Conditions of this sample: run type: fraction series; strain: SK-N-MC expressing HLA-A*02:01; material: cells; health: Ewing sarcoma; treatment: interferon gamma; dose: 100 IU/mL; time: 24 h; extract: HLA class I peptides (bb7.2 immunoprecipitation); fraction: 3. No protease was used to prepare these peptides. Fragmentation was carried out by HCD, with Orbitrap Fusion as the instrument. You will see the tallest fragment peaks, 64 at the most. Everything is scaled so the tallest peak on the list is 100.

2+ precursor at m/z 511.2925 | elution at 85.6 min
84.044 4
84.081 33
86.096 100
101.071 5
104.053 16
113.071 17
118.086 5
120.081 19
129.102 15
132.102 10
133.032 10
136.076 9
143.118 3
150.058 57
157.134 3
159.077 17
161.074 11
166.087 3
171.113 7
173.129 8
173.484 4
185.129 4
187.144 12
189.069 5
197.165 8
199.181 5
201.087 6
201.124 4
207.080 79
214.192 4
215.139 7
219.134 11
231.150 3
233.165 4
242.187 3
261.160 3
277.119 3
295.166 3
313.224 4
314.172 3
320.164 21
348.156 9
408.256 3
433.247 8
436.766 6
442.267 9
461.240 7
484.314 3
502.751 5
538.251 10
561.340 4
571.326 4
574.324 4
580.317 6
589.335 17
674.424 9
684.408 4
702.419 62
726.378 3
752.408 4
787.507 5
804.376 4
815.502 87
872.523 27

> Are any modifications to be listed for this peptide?
Negative.

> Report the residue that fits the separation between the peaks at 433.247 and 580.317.
The interval measures 147.070 and matches phenylalanine (F), residue mass 147.068.

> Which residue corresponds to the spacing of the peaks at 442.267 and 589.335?
For a gap of 147.068, the match is phenylalanine (F), with residue mass 147.068.

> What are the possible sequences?
KLAEFIIGM
How sure: confident, 99%

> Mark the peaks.
E-H2O immonium 84.044, K-NH3 immonium 84.081, L/I immonium 86.096, M immonium 104.053, F immonium 120.081, int. IG-CO 143.118, y1 150.058, int. LA-CO 157.134, int. IG 171.113, int. LA 185.129, y2-H2O 189.069, int. AE 201.087, y2 207.080, a2 214.192, int. FI-CO 233.165, b2 242.187, int. FI 261.160, int. EF 277.119, b3 313.224, int. LAE 314.172, y3 320.164, int. AEF 348.156, b7++ 408.256, y4 433.247, b8++ 436.766, b4 442.267, int. LAEF 461.240, a5 561.340, b5-H2O 571.326, y5 580.317, b5 589.335, a6 674.424, b6-H2O 684.408, b6 702.419, a7 787.507, b7 815.502, b8 872.523

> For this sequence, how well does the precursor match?
Using the theoretical m/z of 511.2912, one obtains an error of +2.6 ppm.

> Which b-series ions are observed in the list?
b2, b3, b4, b5, b6, b7 and b8.